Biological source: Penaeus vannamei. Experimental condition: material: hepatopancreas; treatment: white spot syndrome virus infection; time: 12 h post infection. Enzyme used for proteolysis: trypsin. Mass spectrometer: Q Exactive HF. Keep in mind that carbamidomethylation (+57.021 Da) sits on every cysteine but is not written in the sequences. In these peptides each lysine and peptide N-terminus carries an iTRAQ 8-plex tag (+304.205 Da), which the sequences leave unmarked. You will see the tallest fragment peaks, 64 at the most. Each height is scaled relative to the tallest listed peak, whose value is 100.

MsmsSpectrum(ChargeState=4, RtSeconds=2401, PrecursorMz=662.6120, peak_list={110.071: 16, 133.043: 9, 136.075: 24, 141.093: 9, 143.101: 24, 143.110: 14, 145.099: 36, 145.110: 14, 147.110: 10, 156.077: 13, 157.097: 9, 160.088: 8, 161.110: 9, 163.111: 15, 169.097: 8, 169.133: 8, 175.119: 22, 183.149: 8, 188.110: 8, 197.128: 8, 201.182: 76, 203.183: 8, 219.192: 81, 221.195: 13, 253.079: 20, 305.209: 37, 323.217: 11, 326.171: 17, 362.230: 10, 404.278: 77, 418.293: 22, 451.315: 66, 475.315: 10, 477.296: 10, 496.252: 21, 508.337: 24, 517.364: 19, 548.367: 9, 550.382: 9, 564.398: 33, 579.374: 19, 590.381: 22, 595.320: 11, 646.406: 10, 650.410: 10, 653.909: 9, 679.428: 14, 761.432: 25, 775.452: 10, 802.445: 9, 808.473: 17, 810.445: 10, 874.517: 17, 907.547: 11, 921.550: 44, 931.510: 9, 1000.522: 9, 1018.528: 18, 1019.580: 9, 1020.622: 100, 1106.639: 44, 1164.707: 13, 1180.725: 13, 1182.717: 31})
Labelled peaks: 133.043 = C(cam) immonium, 305.209 = intact tag, 451.315 = y1, 477.296 = b2, 508.337 = y2, 579.374 = y3, 590.381 = b3, 650.410 = y4, 802.445 = b5, 810.445 = y5, 931.510 = b6, 1000.522 = b7-18, 1018.528 = b7
Hits:
- ATLPDESPAAGVPVEVCAAGK: very strong, 99%
Modified residues: only the fixed ones; Chemical formula: C101[13C]14H191N29[15N]2O37S; Calculated mass: 2646.4148 Da; Precursor error: +1.5 ppm; Taxon: Penaeus vannamei; Observed mass: 2646.419 Da